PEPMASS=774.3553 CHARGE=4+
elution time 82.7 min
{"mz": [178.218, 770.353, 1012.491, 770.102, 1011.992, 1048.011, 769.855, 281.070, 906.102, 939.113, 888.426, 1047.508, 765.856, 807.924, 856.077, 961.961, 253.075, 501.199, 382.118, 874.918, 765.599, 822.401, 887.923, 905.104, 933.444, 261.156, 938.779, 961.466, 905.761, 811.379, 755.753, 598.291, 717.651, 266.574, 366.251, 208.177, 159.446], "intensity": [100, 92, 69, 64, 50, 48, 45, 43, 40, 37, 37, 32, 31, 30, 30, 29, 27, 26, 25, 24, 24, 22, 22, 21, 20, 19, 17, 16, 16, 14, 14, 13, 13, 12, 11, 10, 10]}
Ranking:
  C(+39.99)HTFTFSHATFC(+57.02)GPVRPYFSLSYSGGK: 0.40
Peaks accounted for: 261.156: y3 +GGK, 598.291: y6 +SYS, 807.924: y15++, 887.923: y16++ +C(+57.02), 961.466: y17++ +F, 1011.992: y18++ +T, 1047.508: y19++ +A, 822.401: y22+++ +FSH, 856.077: y23+++ +T, 905.104: y24+++ +F, 938.779: y25+++ +T, 281.070: b2 +C(+39.99)H, 382.118: b3 +T, 501.199: b8++, 253.075: a2, 769.855: parent-H2O++++, 770.102: parent-NH3++++, 770.353: parent-NH3++++ isotope, 888.426: y16++ isotope, 939.113: y25+++ isotope, 961.961: y17++ isotope, 1012.491: y18++ isotope, 1048.011: y19++ isotope

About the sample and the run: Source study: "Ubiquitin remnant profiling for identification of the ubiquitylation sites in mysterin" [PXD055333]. The biological material was derived from Homo sapiens. Sample details: strain: HEK293T; material: cells; genotype: mysterin RING finger mutant (H4014N) overexpression; extract: K-ε-GG ubiquitin remnant peptide enrichment. Digestion: trypsin. Precursors were fragmented using HCD; instrument: Orbitrap Fusion Lumos.